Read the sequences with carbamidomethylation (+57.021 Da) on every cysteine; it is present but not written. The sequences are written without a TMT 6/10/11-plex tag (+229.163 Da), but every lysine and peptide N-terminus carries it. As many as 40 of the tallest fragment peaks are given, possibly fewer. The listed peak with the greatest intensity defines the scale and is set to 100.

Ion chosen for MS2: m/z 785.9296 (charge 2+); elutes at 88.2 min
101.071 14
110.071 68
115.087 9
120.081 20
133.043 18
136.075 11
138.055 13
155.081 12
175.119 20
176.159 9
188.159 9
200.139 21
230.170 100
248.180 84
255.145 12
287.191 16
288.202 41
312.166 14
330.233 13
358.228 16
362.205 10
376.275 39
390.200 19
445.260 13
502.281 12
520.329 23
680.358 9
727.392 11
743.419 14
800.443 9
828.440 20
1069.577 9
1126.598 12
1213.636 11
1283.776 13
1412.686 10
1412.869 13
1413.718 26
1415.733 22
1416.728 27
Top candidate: GASGPAGTPGLFGPR (99%)
Monoisotopic mass: 1569.8466 Da
Bonds covered: 7 of 14
Protein match: Type IV collagen alpha 6 chain (Col4a6, Q9ESQ1)
Position in protein: 522-536
Organism: Mus musculus
Observed mass: 1569.845 Da
Ions assigned:
101.071 14 n/a
110.071 68 n/a
115.087 9 n/a
120.081 20 imm(F)
133.043 18 n/a
136.075 11 n/a
138.055 13 n/a
155.081 12 n/a
175.119 20 y1+
176.159 9 n/a
188.159 9 n/a
200.139 21 n/a
230.170 100 whole tag
248.180 84 n/a
255.145 12 y2-NH3+
287.191 16 b1+
288.202 41 n/a
312.166 14 y3-NH3+
330.233 13 a2+
358.228 16 b2+
362.205 10 n/a
376.275 39 n/a
390.200 19 n/a
445.260 13 b3+
502.281 12 b4+
520.329 23 n/a
680.358 9 n/a
727.392 11 b7+
743.419 14 y7+
800.443 9 a8+
828.440 20 b8+
1069.577 9 y11+
1126.598 12 y12+
1213.636 11 y13+
1283.776 13 n/a
1412.686 10 n/a
1412.869 13 n/a
1413.718 26 n/a
1415.733 22 n/a
1416.728 27 n/a

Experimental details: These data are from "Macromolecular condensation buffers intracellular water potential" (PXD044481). The sample analysed here came from Mus musculus. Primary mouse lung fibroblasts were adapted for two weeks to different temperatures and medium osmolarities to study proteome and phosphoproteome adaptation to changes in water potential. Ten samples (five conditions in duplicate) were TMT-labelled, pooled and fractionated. The proteins underwent trypsin digestion. The fragmentation method was HCD, and the measurements were made on Q Exactive.